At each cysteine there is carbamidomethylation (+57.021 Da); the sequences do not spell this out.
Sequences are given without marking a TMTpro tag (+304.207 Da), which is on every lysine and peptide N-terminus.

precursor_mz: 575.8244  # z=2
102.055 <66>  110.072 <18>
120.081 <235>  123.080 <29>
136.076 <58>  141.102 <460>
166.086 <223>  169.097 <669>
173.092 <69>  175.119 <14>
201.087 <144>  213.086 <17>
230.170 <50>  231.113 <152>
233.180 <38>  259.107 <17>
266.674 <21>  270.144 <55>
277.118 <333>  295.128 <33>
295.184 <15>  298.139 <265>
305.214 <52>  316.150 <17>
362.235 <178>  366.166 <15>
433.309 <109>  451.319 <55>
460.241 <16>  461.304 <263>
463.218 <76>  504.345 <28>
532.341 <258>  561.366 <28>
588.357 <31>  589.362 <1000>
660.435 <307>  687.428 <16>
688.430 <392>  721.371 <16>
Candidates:
1. GVAGVPAEF 0.99
Molecular formula: C47[13C]7H84N10[15N]2O15; Mass error: -1.1 ppm; Matched intensity: 89%; Backbone bonds with an ion: 8 of 8; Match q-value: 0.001; Protein match: Filamin-C (FLNC, Q14315); Protein positions: 2327-2335; Protein's organism: Homo sapiens
Fragment matches:
102.055 → imm E
120.081 → imm F
141.102 → PA-CO internal
166.086 → y1
169.097 → PA internal
173.092 → AE-CO internal
201.087 → AE internal
277.118 → y2-H2O
295.128 → y2
298.139 → PAE internal
305.214 → whole tag
362.235 → b1
366.166 → y3
433.309 → a2
461.304 → b2
463.218 → y4
504.345 → a3
532.341 → b3
561.366 → a4
589.362 → b4
660.435 → a5
688.430 → b5

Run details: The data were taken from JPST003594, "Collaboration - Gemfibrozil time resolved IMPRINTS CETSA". The sample was prepared from Homo sapiens. Sample conditions: strain: PC3; fraction: 5. Protease: trypsin. These are HCD spectra acquired on Q Exactive.